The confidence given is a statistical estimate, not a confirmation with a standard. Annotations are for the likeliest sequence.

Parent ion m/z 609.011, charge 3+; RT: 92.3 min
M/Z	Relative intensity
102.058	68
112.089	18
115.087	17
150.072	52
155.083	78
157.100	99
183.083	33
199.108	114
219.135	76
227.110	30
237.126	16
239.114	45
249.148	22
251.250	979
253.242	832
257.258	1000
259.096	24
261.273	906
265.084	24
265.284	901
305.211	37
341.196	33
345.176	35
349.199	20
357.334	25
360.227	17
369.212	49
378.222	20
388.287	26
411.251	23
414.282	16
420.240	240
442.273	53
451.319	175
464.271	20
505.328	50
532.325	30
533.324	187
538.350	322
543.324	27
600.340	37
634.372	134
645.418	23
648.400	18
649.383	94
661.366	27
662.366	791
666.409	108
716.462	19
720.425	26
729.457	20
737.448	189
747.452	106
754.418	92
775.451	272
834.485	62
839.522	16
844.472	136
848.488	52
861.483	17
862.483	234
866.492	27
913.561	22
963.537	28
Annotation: 451.319 y1 +K[+304.2071]; 538.350 y2 +S; 666.409 y3 +Q; 737.448 y4 +A; 866.492 y5 +E; 963.537 y6 +P; 420.240 b1 +[+304.2071]-D; 533.324 b2 +I; 662.366 b3 +E; 775.451 b4 +L; 862.483 b5 +S; 648.400 y3-18; 649.383 y3-17; 720.425 y4-17; 844.472 b5-18; 505.328 a2; 634.372 a3; 747.452 a4; 834.485 a5; 305.211 intact tag
Best match: [+304.2071]-DIELSPEAQSK[+304.2071] [99%]
PTMs: a TMTpro tag on the N-terminus and a TMTpro tag on K11 | Theoretical neutral mass: 1824.0126 Da | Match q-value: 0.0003 | Species: Cricetulus griseus | Precursor neutral mass: 1824.011 Da

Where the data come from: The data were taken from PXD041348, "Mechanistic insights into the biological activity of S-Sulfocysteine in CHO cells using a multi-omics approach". Derived from Cricetulus griseus. The sample: run type: fraction series; strain: CHO-K1 GS; material: cells; extract: tryptic peptides, high pH reversed-phase fraction; fraction: fraction 1. Digestion: trypsin. The mass spectrometer was timsTOF Pro.